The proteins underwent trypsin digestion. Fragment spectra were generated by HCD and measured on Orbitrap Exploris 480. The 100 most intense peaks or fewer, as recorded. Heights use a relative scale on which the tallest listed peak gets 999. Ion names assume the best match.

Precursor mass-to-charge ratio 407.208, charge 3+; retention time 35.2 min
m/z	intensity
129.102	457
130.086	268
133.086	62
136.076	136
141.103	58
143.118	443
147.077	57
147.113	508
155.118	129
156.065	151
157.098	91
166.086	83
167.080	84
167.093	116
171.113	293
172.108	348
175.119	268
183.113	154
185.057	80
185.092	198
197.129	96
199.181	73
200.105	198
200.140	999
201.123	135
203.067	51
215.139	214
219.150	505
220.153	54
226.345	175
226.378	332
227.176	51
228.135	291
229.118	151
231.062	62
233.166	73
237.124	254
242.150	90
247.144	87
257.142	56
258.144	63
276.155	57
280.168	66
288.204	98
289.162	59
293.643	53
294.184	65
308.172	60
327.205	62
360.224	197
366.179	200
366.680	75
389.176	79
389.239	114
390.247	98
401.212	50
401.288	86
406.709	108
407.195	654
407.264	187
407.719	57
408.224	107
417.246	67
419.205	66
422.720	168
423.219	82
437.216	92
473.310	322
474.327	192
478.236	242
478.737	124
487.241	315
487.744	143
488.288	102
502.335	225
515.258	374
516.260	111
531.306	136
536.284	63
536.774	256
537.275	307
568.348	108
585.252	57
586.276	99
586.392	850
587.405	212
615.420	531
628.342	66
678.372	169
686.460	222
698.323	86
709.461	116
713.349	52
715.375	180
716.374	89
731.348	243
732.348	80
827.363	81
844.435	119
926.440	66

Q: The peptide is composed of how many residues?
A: Peptide length = 9 residues.

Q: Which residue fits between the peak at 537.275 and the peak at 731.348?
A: The step is 194.073; histidine (H) with carbamidomethylation has residue mass 194.080 and matches it.

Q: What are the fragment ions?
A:
129.10  y1-H2O
130.09  y1-NH3
147.11  y1
219.15  a2
220.15  a2 iso1
247.14  b2
258.14  y2-H2O
276.16  y2
366.18  y5++
366.68  y5++ iso1
401.21  prec-H2O+++
419.21  internal-EIH(cam)-H2O
422.72  y6++
423.22  y6++ iso1
437.22  internal-EIH(cam)
478.24  y7-H2O++
478.74  y7-H2O++ iso1
487.24  y7++
487.74  y7++ iso1
536.28  internal-VEIH(cam)
536.77  y8++
537.28  y4
731.35  y5
732.35  y5 iso1
844.44  y6
926.44  b7-H2O

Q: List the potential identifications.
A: FVEIH(cam)FNEK
Confidence: fairly confident